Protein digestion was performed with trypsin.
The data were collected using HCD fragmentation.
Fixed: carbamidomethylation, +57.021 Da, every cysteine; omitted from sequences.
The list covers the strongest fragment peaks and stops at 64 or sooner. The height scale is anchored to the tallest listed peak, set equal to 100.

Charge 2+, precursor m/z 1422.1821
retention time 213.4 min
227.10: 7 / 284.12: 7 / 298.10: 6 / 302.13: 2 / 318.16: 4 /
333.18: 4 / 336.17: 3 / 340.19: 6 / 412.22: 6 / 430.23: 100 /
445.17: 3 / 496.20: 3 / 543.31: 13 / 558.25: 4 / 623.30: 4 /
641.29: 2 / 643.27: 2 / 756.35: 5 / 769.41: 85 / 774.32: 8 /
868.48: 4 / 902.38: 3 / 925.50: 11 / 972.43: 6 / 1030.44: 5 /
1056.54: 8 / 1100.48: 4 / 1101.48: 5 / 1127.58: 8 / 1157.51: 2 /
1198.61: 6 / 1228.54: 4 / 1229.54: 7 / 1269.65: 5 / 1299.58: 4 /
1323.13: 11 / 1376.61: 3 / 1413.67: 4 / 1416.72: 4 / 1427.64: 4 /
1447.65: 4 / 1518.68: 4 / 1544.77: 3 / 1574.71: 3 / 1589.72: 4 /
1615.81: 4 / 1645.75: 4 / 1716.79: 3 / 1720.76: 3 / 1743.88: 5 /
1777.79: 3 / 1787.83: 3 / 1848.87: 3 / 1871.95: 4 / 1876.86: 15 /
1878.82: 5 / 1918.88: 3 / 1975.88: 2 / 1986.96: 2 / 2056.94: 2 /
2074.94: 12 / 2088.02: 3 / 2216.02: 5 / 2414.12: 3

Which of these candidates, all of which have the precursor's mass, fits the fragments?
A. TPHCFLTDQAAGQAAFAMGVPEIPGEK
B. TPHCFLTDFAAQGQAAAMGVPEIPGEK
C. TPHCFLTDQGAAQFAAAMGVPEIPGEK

Option C: TPHCFLTDQGAAQFAAAMGVPEIPGEK. Matching b and y ions: 29 for A, 27 for B and 36 for C.

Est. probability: 99%
Peak labels: y3 at 333.18; y4 at 430.23; y5 at 543.31; y7 at 769.41; y8 at 868.48; y9 at 925.50; y10 at 1056.54; y11 at 1127.58; y12 at 1198.61; y13 at 1269.65; y14 at 1416.72; y15 at 1544.77; y16 at 1615.81; y18 at 1743.88; y19 at 1871.95; y20 at 1986.96; y21 at 2088.02; y25 2+ at 1323.13; b3 at 336.17; b4 at 496.20; b5 at 643.27; b6 at 756.35; b8 at 972.43; b9 at 1100.48; b10 at 1157.51; b11 at 1228.54; b12 at 1299.58; b13 at 1427.64; b14 at 1574.71; b15 at 1645.75; b16 at 1716.79; b17 at 1787.83; b18 at 1918.88; b19 at 1975.88; b20 at 2074.94; b23 at 2414.12; y4-H2O at 412.22; b3-H2O at 318.16; b20-H2O at 2056.94; precursor-NH3 2+ at 1413.67; int(PE) at 227.10; int(PGE) at 284.12; int(HC) at 298.10; int(PEI) at 340.19; int(HCF) at 445.17; int(HCFL) at 558.25; int(PEIPGE) at 623.30; b9 M+1 at 1101.48